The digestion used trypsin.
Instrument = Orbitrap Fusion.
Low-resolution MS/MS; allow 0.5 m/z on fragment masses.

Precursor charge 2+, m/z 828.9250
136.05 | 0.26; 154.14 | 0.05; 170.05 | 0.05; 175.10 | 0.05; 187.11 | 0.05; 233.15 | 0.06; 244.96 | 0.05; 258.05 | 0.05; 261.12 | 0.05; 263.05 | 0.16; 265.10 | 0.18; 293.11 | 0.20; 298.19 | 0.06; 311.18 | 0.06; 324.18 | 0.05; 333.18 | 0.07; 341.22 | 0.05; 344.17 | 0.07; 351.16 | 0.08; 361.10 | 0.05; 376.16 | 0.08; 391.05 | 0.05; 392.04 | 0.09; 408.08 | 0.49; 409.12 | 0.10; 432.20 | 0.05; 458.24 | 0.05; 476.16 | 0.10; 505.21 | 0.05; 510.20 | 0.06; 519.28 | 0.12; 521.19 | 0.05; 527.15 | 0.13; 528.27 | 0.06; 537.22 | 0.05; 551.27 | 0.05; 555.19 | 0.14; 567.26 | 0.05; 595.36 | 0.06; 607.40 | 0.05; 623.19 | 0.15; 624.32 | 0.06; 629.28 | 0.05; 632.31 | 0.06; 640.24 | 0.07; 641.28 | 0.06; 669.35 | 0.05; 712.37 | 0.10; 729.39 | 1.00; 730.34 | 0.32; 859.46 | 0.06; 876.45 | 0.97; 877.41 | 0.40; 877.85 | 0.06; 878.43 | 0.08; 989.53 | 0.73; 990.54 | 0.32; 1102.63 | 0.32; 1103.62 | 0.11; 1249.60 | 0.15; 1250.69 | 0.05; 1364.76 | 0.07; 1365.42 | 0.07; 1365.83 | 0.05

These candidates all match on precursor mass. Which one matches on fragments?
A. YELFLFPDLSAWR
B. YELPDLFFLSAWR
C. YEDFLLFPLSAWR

C = YEDFLLFPLSAWR.

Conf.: 99%
Fragment matches: y1 (175.10), y2 (361.10), y3 (432.20), y4 (519.28), y5 (632.31), y6 (729.39), y7 (876.45), y8 (989.53), y9 (1102.63), y10 (1249.60), y11 (1364.76), b2 (293.11), b3 (408.08), b4 (555.19), y2-17 (344.17), y6-17 (712.37), y7-17 (859.46), b4-18 (537.22), a2 (265.10), a4 (527.15), a5 (640.24), b3+i (409.12), y6+i (730.34), y7+i (877.41), y8+i (990.54), y9+i (1103.62), y10+i (1250.69)